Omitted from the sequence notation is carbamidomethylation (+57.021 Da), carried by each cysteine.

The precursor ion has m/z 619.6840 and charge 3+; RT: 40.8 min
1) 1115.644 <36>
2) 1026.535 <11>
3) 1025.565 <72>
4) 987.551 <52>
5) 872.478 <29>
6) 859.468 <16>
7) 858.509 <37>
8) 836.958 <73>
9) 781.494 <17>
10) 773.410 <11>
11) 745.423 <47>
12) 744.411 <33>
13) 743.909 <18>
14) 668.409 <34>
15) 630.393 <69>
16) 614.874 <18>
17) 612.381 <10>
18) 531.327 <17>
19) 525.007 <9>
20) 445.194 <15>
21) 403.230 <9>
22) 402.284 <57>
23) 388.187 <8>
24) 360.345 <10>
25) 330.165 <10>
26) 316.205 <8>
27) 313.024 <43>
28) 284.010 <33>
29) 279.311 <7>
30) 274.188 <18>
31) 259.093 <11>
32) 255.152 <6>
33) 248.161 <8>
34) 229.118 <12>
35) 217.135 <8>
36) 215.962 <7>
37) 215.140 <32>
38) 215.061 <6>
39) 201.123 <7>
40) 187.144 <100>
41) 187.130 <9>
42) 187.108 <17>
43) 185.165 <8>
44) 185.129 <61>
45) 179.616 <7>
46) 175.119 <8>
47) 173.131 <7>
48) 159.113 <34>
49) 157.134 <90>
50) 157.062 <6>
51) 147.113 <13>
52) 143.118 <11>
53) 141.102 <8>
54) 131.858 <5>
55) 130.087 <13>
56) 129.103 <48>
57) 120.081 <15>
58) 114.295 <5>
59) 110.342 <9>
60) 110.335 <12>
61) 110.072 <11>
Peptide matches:
1. LASVEELKEIDVEVRK, almost certain, 99%
Modifications: none; Elemental formula: C81H141N21O28; Theoretical neutral mass: 1856.0255 Da; Explained intensity: 57%; Backbone bonds with an ion: 12 of 15; From protein: Pyruvate dehydrogenase E1 component subunit alpha, somatic form, mitochondrial (PDHA1, P08559); Location: 329-344; Species: Homo sapiens; Neutral mass: 1856.030 Da; Order not shown by the fragments: S3-V4, V14-R15
Assigned peaks: 147.113: y1, 402.284: y3, 531.327: y4, 630.393: y5, 745.423: y6, 858.509: y7, 987.551: y8, 1115.644: y9, 614.874: y10^2, 743.909: y12^2, 836.958: y14^2, 872.478: y15^2, 185.129: b2, 129.103: y1-H2O, 130.087: y1-NH3, 612.381: y5-H2O, 157.134: a2, 159.113: int. SV-CO, 187.108: int. SV, 201.123: int. VE-CO, 229.118: int. VE, 259.093: int. EE, 445.194: int. SVEE, 744.411: y12^2 iso1

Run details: Sample species: Homo sapiens. Which fragmentation method? HCD.